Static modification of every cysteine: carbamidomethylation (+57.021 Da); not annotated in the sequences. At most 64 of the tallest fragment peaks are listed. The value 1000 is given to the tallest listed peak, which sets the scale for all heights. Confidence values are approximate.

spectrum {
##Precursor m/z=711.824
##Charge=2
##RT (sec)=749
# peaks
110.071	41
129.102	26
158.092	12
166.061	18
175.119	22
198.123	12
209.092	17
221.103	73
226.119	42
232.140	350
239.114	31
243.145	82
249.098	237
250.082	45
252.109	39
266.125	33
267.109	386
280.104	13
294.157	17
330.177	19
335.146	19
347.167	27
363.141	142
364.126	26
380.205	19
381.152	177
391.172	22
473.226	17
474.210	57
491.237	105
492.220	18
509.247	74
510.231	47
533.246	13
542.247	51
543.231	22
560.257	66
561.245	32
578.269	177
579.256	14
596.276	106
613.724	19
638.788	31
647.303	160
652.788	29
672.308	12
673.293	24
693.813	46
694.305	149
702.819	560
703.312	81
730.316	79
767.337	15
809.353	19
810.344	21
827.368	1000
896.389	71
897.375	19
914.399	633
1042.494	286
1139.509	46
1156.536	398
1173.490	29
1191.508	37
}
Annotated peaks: 175.119 y1 +R | 232.140 y2 +G | 347.167 y3 +D | 510.231 y4 +Y | 673.293 y5 +Y | 730.316 y6 +G | 827.368 y7 +P | 914.399 y8 +S | 1042.494 y9 +K | 1156.536 y10 +N | 647.303 y11++ +H | 267.109 b2 +EH | 381.152 b3 +N | 509.247 b4 +K | 596.276 b5 +S | 1191.508 b10 | 158.092 y1-NH3 | 809.353 y7-H2O | 810.344 y7-NH3 | 897.375 y8-NH3 | 1139.509 y10-NH3 | 638.788 y11-NH3++ | 249.098 b2-H2O | 363.141 b3-H2O | 364.126 b3-NH3 | 491.237 b4-H2O | 492.220 b4-NH3 | 578.269 b5-H2O | 579.256 b5-NH3 | 896.389 b8-NH3 | 1173.490 b10-H2O | 239.114 a2 | 702.819 prec-H2O++ | 703.312 prec-NH3++ | 243.145 internal NK | 252.109 internal HN | 330.177 internal NKS | 380.205 internal HNK | 110.071 immonium H
Ranked matches:
  EHNKSPGYYDGR: 99%
Monoisotopic mass: 1421.6324 Da | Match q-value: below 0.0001 | Precursor neutral mass: 1421.633 Da

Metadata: Organism: Lathyrus oleraceus. The sample: material: chloroplast membrane fraction; extract: sucrose gradient membrane fraction, in-gel tryptic digest. Digestion: trypsin. Instrument | Orbitrap Eclipse.